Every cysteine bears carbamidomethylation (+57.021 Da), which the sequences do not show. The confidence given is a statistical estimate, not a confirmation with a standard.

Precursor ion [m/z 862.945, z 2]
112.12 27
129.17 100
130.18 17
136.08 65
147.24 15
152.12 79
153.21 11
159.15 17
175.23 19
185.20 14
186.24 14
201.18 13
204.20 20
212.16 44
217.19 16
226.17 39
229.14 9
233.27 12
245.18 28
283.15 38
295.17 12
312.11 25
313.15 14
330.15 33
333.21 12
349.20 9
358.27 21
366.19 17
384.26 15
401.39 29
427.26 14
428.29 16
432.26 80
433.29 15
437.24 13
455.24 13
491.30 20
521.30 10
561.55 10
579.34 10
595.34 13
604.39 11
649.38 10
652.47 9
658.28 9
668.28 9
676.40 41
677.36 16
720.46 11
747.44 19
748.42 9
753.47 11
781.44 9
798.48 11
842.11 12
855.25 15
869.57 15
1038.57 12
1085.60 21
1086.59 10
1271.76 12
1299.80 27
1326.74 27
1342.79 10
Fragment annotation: {"147.24": "y_1 +K", "204.20": "y_2 +G", "432.26": "y_4 +PM", "579.34": "y_5 +F", "676.40": "y_6 +P", "747.44": "y_7 +A", "1038.57": "y_9 +YQ", "330.15": "b_3 +SNK", "427.26": "b_4 +P", "129.17": "y_1-H2O", "186.24": "y_2-H2O", "312.11": "b_3-H2O", "136.08": "immonium Y", "433.29": "y_4 iso1", "677.36": "y_6 iso1", "748.42": "y_7 iso1"}
Suggested sequence: SNKPFIYQAPFPMGK
Posterior probability: 0.99
Chemical formula: C82H121N19O20S
Calculated monoisotopic mass: 1723.8756 Da
Bond coverage: 9 of 14
Protein: Fumarate hydratase class I, anaerobic (fumB, P14407)

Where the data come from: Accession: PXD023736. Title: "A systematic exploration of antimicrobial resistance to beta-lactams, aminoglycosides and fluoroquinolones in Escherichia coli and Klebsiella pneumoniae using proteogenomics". The sample comes from Escherichia coli. The sample: material: cell pellet; medium: Mueller-Hinton II broth; time: overnight culture. The proteins were cleaved with trypsin. Note that the data were acquired on Orbitrap Fusion Lumos with HCD fragmentation. Fragment tolerance: 0.5 m/z.